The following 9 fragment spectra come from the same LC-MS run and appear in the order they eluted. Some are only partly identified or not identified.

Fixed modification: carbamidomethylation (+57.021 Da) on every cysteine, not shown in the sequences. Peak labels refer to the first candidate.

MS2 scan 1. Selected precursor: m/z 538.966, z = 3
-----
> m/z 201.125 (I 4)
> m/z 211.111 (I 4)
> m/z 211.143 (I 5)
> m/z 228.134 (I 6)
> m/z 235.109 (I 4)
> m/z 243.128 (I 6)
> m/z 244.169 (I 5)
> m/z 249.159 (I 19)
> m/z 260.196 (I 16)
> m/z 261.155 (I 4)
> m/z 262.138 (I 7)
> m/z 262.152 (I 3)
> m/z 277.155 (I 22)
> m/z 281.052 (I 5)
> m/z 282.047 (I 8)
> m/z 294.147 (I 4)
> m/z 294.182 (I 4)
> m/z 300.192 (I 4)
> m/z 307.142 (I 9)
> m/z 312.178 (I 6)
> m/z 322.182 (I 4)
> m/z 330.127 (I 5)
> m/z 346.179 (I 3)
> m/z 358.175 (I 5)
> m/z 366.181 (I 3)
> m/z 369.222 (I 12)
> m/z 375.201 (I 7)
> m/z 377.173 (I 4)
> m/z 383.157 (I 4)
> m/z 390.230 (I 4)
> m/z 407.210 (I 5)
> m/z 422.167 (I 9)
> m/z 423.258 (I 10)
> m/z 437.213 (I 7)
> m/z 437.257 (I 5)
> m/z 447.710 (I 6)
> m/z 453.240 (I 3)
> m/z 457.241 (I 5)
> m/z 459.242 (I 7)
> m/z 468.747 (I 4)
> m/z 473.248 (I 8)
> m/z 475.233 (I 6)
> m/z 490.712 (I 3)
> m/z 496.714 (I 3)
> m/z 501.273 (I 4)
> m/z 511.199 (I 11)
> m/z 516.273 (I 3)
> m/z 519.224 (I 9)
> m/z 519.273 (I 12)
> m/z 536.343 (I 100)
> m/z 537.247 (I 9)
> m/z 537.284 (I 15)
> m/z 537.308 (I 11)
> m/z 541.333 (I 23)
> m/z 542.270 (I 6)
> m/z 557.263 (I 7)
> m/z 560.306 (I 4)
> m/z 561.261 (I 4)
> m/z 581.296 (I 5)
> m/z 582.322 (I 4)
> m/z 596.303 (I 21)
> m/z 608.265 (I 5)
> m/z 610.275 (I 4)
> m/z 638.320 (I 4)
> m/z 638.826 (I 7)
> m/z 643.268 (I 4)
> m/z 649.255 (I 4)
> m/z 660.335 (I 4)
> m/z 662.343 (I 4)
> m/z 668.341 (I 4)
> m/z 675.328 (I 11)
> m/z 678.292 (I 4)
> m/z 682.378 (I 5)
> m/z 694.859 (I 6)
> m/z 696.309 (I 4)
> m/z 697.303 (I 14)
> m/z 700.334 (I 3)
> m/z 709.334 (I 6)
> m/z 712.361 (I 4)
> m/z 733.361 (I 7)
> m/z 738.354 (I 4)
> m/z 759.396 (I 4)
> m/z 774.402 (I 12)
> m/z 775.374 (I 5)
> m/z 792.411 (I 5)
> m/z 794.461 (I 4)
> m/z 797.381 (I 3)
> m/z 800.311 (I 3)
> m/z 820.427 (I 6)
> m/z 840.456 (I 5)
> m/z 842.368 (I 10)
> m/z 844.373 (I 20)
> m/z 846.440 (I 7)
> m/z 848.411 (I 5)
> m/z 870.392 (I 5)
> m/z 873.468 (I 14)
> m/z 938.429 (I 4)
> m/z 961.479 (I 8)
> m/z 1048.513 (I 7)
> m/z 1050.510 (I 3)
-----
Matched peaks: {"322.182": "y2", "459.242": "y3", "501.273": "y12(3+)", "581.296": "y9(2+)", "596.303": "y4", "638.320": "y10(2+)", "694.859": "y11(2+)", "733.361": "y5", "846.440": "y6", "961.479": "y7", "1048.513": "y8"}
Peptide call: LIINISDIHHHFR (90%)

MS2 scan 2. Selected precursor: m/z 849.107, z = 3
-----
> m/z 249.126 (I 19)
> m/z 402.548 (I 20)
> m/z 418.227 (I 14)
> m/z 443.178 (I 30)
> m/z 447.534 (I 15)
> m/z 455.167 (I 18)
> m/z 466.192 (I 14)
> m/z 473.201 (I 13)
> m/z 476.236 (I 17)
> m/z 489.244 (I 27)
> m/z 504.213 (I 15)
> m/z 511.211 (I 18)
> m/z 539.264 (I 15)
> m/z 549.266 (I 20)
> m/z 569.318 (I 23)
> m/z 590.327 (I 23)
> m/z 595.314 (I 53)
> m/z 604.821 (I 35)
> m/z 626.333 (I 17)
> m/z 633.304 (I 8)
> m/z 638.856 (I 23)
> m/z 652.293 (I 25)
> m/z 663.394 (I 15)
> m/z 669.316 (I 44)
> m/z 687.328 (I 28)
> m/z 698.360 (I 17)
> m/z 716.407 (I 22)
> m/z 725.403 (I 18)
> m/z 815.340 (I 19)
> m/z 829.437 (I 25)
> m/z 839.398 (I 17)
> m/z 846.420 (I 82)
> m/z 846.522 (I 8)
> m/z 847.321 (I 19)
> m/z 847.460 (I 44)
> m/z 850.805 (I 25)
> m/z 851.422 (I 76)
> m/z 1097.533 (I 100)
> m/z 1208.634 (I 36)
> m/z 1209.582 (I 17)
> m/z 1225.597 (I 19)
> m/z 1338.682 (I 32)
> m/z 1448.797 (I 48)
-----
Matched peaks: {"418.227": "y8-H2O(2+)", "549.266": "y10(2+)", "595.314": "b6", "1097.533": "y10", "1225.597": "y11", "1338.682": "y12", "1448.797": "b15"}
Peptide call: SHLGSLGVTGNLALQPM(+15.99)YTLSGGQK (60%)

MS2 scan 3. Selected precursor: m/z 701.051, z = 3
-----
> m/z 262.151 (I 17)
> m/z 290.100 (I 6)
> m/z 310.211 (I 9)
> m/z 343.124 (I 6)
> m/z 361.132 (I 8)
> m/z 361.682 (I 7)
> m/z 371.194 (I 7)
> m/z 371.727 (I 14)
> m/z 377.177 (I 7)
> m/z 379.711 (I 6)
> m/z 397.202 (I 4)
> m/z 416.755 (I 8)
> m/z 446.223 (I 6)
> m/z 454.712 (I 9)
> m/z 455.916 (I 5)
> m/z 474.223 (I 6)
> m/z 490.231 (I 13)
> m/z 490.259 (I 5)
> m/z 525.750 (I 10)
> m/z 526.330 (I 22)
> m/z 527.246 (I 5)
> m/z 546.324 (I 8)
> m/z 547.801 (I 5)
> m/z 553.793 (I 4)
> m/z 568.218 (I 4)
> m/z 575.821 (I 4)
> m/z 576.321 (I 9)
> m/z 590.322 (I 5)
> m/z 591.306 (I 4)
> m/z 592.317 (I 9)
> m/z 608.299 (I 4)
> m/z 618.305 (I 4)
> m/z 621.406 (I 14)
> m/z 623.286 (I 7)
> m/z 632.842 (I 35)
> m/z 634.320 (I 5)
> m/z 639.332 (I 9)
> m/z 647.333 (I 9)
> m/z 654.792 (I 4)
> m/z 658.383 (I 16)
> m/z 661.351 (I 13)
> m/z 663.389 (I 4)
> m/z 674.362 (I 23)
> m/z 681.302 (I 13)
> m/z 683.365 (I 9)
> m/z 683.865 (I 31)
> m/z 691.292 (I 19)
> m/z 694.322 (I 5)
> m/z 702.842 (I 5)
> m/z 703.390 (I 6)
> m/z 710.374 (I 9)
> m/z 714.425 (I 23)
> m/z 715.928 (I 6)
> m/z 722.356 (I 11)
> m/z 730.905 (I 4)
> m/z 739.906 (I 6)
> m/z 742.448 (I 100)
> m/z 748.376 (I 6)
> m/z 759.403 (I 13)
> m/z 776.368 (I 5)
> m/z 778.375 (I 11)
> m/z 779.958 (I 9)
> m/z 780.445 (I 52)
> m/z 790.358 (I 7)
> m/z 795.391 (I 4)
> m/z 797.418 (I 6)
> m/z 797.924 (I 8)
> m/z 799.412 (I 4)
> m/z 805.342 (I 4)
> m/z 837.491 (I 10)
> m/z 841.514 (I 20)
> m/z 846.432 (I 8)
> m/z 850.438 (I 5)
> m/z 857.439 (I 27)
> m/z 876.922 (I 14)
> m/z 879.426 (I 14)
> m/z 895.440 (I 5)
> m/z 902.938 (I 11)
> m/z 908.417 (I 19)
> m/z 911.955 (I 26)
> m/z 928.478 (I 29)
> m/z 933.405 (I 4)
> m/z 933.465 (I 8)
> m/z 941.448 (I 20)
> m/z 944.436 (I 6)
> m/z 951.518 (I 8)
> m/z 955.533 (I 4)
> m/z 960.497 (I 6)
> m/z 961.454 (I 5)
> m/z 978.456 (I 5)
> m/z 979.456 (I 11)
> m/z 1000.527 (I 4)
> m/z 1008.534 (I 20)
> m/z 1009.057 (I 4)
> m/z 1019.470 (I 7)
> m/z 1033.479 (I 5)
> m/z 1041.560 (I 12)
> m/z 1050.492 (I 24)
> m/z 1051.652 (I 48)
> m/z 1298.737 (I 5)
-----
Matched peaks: {"310.211": "int. PIV", "371.727": "y7(2+)", "526.330": "y10(2+)", "546.324": "y5", "623.286": "b5", "722.356": "b6", "742.448": "y7", "776.368": "b7-NH3", "841.514": "y8", "908.417": "b8", "961.454": "b9-H2O", "979.456": "b9", "1050.492": "b10", "1051.652": "y10"}
Peptide call: FIM(+15.99)NTVADAAPIVPVSAQLK (90%)

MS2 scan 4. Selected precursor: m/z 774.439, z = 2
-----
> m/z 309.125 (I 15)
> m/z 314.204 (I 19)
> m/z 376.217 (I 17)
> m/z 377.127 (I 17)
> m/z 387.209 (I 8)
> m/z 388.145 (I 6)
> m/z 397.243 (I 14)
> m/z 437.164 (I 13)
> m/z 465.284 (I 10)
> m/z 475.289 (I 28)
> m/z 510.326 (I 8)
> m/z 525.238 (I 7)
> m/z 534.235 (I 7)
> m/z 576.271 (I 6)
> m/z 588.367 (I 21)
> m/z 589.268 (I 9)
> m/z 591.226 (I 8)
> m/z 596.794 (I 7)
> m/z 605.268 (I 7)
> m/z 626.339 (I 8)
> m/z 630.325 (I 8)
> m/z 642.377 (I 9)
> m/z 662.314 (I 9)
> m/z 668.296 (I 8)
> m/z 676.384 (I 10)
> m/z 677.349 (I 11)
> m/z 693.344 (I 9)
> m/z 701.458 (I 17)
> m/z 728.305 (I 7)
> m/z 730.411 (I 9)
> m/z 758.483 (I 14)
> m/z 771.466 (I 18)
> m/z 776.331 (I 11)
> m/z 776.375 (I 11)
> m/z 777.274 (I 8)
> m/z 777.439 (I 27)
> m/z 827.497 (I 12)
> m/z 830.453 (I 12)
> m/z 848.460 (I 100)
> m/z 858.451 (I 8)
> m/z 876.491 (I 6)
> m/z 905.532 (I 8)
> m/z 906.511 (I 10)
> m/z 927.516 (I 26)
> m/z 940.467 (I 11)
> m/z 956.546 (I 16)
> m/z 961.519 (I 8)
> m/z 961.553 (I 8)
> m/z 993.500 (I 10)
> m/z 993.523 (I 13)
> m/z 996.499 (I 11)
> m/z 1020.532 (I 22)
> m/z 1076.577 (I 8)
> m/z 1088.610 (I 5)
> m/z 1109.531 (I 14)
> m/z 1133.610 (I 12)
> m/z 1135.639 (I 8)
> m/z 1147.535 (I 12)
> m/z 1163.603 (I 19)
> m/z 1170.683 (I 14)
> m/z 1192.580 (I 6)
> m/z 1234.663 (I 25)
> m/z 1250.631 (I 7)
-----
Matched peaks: {"314.204": "b3", "376.217": "y4", "397.243": "b4-H2O", "475.289": "y5", "510.326": "b5-H2O", "588.367": "y6", "701.458": "y7", "758.483": "y8", "1020.532": "y10", "1133.610": "y11", "1234.663": "y12"}
Peptide call: TVITLDM(+15.99)GLLVAGTK (99%)

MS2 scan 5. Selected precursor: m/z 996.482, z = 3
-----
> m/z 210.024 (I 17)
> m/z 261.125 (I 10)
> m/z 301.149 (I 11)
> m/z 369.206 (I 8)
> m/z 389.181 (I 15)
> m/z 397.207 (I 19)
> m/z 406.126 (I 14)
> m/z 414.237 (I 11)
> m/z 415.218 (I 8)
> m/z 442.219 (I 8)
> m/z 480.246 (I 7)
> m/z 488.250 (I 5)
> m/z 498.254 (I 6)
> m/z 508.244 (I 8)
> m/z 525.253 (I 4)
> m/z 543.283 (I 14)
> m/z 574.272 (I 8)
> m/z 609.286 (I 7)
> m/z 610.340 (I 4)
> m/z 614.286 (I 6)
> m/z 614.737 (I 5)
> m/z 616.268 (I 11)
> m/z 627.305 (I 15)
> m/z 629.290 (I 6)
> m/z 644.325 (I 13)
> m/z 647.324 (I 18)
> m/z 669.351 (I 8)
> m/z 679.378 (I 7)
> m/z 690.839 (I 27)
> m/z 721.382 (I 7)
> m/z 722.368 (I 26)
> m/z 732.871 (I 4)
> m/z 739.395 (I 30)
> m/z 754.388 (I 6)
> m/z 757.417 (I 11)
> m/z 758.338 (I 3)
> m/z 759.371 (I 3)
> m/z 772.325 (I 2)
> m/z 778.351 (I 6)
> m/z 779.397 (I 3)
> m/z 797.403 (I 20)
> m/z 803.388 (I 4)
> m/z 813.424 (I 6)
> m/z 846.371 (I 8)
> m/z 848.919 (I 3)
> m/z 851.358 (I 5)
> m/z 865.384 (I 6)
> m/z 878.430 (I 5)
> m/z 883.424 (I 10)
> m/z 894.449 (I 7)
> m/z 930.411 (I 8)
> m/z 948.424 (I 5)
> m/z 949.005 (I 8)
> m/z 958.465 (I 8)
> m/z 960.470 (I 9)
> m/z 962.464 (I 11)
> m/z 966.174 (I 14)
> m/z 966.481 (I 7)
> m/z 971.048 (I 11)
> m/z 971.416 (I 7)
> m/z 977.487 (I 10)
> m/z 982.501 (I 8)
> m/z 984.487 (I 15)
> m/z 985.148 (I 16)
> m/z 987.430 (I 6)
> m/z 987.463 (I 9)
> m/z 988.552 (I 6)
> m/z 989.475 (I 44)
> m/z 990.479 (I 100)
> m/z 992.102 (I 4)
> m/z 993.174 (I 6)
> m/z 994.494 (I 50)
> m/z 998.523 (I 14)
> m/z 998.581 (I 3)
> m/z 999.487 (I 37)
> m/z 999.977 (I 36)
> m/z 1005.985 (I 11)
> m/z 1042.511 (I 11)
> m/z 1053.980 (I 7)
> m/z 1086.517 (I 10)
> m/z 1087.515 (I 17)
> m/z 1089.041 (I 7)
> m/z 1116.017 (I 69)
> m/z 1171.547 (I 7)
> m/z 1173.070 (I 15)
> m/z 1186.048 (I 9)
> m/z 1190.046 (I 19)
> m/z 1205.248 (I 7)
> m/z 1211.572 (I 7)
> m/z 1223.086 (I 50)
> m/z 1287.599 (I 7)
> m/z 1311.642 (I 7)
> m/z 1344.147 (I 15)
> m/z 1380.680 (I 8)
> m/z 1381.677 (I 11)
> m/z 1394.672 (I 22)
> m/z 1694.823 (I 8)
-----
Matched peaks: {"301.149": "b3", "397.207": "b4-NH3", "414.237": "b4", "415.218": "int. ATLE", "442.219": "y7(2+)", "543.283": "b5", "627.305": "b6-NH3", "644.325": "b6", "647.324": "y11(2+)", "690.839": "y12(2+)", "739.395": "b7-H2O", "754.388": "y6", "757.417": "b7", "797.403": "b8-NH3", "883.424": "y7", "960.470": "b9-NH3", "977.487": "b9", "982.501": "y8", "990.479": "parent-H2O(3+)", "1005.985": "y17(2+)", "1087.515": "y18(2+)", "1116.017": "y19(2+)", "1223.086": "y21(2+)", "1287.599": "y22(2+)", "1344.147": "y23(2+)", "1380.680": "y12", "1381.677": "y12 13C", "1394.672": "y24(2+)", "1694.823": "b15"}
Peptide call: QATLETLGYLCEEVSPDVVEQEHVNK (99%)
Taxon: Arabidopsis thaliana

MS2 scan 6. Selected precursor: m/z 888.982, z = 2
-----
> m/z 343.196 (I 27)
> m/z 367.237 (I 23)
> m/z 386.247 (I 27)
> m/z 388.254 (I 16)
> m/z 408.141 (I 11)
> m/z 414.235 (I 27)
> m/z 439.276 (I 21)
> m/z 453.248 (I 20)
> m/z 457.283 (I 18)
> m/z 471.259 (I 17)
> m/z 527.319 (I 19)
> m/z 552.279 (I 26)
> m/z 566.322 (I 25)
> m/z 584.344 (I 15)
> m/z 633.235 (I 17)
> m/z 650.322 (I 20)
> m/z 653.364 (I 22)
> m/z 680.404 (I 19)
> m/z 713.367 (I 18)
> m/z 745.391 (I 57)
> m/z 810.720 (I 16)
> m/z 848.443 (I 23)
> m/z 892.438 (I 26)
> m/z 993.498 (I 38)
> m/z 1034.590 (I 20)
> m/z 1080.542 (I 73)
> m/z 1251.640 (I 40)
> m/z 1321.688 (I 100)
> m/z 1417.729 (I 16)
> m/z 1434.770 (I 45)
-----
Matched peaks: {"343.196": "b4", "388.254": "y3", "527.319": "b6", "566.322": "b7-H2O", "584.344": "b7", "745.391": "y6", "993.498": "y8", "1080.542": "y9", "1321.688": "y12", "1417.729": "y13-NH3", "1434.770": "y13"}
Peptide call: AASILAGLSFTPEMQLK (99%)

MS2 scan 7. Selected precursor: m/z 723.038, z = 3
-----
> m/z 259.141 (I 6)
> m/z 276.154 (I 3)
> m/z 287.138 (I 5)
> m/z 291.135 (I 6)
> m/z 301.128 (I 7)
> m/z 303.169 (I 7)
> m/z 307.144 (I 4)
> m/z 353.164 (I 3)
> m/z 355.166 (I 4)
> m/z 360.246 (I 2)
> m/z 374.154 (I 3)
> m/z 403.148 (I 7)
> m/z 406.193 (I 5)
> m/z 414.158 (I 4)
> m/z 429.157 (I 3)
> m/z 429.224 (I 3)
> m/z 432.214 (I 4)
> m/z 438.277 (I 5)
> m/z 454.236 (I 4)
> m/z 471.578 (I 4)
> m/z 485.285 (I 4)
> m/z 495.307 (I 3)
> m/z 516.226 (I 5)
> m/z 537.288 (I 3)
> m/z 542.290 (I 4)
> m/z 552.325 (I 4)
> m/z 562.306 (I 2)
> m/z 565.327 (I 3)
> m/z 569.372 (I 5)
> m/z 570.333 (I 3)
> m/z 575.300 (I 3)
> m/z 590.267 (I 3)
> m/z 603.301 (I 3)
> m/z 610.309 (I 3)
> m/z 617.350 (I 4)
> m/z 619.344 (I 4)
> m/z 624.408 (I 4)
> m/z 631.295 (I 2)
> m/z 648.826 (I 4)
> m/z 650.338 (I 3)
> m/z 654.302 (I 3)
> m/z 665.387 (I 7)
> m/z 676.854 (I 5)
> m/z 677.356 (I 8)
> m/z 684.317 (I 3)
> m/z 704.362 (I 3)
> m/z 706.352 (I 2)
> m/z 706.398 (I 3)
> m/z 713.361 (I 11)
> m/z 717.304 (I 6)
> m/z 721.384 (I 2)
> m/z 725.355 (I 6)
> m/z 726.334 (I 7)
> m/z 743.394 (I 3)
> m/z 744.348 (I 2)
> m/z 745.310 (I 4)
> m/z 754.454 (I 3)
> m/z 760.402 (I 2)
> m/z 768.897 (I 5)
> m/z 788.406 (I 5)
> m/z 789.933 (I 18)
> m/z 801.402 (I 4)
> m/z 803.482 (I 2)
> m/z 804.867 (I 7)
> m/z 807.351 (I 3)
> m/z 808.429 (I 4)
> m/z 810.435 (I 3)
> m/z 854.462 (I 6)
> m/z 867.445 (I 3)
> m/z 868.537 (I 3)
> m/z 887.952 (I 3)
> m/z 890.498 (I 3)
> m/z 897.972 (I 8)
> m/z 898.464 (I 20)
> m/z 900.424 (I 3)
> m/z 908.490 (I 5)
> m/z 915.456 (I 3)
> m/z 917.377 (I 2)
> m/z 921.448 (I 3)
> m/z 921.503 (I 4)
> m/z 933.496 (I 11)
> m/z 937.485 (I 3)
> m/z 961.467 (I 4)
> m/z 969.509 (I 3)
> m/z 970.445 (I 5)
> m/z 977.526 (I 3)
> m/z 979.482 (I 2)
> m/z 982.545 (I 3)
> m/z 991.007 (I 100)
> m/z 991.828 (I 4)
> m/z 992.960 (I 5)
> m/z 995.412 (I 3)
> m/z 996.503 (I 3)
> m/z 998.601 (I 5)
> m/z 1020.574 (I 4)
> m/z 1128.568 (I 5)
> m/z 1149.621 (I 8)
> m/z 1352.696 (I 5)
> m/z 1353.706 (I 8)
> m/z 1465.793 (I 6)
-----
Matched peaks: {"355.166": "b4-H2O", "403.148": "int. DASE", "619.344": "y10(2+)", "665.387": "y5", "676.854": "y11(2+)", "677.356": "y11(2+) 13C", "684.317": "b7-H2O", "789.933": "y13(2+)", "854.462": "y14(2+)", "897.972": "y15(2+)", "933.496": "y16(2+)", "991.007": "y17(2+)", "1352.696": "y11", "1465.793": "y12"}
Peptide call: SVDASEILDSEDKLYELLK (99%)

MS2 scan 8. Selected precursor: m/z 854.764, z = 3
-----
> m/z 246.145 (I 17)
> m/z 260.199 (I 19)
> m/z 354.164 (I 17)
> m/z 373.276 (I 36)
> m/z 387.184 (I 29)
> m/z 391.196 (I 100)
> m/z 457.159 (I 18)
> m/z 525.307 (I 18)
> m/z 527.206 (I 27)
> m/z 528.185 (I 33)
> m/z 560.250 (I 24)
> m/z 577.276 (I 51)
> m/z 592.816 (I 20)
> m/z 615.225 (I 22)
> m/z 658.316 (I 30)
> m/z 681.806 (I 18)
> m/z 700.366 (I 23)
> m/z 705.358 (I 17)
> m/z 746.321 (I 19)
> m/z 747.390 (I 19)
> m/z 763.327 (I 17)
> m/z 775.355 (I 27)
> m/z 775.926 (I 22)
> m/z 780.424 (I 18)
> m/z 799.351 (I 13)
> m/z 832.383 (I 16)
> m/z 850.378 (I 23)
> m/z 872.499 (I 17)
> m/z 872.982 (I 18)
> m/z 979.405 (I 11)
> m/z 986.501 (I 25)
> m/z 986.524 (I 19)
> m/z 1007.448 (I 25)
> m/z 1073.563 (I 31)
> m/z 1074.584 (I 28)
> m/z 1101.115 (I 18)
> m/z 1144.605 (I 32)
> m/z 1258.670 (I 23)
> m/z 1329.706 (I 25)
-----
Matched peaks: {"260.199": "y2", "373.276": "y3", "391.196": "b3", "560.250": "b4-NH3", "577.276": "b4", "746.321": "b6-NH3", "763.327": "b6", "832.383": "b7-H2O", "850.378": "b7", "986.524": "y8", "1073.563": "y9", "1144.605": "y10"}
Peptide call: NLYWADSGDLVAIASDTSFYILK (90%)

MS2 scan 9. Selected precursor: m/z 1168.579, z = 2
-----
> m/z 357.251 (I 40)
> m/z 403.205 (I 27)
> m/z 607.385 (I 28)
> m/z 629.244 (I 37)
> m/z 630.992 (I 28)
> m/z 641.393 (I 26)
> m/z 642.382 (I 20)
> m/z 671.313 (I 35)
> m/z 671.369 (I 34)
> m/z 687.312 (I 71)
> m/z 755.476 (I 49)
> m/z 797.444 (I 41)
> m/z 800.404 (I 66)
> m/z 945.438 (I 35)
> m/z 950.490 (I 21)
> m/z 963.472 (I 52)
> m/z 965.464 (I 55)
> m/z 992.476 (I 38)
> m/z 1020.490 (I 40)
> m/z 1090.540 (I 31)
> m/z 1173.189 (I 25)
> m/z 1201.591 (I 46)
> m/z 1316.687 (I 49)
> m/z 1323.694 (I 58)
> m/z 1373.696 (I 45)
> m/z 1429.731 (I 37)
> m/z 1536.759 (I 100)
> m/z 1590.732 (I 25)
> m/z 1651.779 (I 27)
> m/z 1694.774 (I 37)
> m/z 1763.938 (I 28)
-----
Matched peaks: {"357.251": "y3", "642.382": "y6", "687.312": "b7", "755.476": "y7", "800.404": "b8", "945.438": "b9-H2O", "963.472": "b9", "1020.490": "b10", "1316.687": "y12", "1373.696": "y13", "1536.759": "y14", "1694.774": "b16"}
Peptide call: DLGAGCLLYGSMLDDIGIDLPK (90%)

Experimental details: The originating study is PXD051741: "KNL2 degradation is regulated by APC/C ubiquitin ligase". In terms of species, the sample is from Arabidopsis thaliana. Conditions of this sample: extract: IgG bead affinity purification, in-gel tryptic digest. Proteins were digested with trypsin. The mass spectrometer used for acquisition was maXis.